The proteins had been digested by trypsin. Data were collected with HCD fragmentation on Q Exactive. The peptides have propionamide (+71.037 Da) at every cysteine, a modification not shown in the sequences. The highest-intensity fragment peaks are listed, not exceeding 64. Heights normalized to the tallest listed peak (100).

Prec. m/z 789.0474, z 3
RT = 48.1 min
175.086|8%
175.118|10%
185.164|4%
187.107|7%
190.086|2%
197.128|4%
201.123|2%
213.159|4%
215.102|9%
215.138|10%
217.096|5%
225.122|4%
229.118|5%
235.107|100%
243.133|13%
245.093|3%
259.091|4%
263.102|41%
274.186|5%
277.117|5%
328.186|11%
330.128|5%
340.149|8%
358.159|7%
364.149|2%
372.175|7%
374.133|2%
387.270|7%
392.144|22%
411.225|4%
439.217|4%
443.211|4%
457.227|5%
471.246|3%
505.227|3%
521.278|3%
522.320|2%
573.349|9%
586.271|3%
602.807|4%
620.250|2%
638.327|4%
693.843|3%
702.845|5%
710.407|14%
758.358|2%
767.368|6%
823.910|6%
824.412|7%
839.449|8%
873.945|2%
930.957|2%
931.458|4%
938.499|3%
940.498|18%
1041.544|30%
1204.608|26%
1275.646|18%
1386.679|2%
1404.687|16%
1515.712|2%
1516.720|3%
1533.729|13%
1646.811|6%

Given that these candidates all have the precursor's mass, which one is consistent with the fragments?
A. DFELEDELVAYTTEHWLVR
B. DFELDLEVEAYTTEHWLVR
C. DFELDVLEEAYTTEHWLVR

Answer C: DFELDVLEEAYTTEHWLVR.

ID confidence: very high
Peak annotations:
ion	m/z
y(1) +R	175.118
y(2) +V	274.186
y(3) +L	387.270
y(4) +W	573.349
y(5) +H	710.407
y(6) +E	839.449
y(7) +T	940.498
y(8) +T	1041.544
y(8)++	521.278
y(9) +Y	1204.608
y(9)++	602.807
y(10) +A	1275.646
y(10)++	638.327
y(11) +E	1404.687
y(11)++	702.845
y(12) +E	1533.729
y(12)++	767.368
y(13) +L	1646.811
y(13)++	823.910
y(15)++ +DV	930.957
b(2) +DF	263.102
b(3) +E	392.144
b(4) +L	505.227
b(5) +D	620.250
y(6)-H2O++	411.225
y(11)-H2O	1386.679
y(11)-H2O++	693.843
y(12)-H2O	1515.712
y(12)-H2O++	758.358
b(2)-H2O	245.093
b(3)-H2O	374.133
a(2)	235.107
a(3)	364.149
internal-VL-CO	185.164
internal-DV-CO	187.107
internal-LD-CO	201.123
internal-VL	213.159
internal-DV	215.102
internal-EL-CO	215.138
internal-EL-H2O	225.122
internal-LD	229.118
internal-EL	243.133
internal-EE	259.091
internal-FE	277.117
internal-LDV	328.186
internal-EEA	330.128
internal-ELD-H2O	340.149
internal-ELD	358.159
internal-LEE	372.175
internal-LEEA	443.211
internal-ELDV	457.227
internal-VLEE	471.246
y(13)++ isotope	824.412
y(15)++ isotope	931.458
y(12)-H2O isotope	1516.720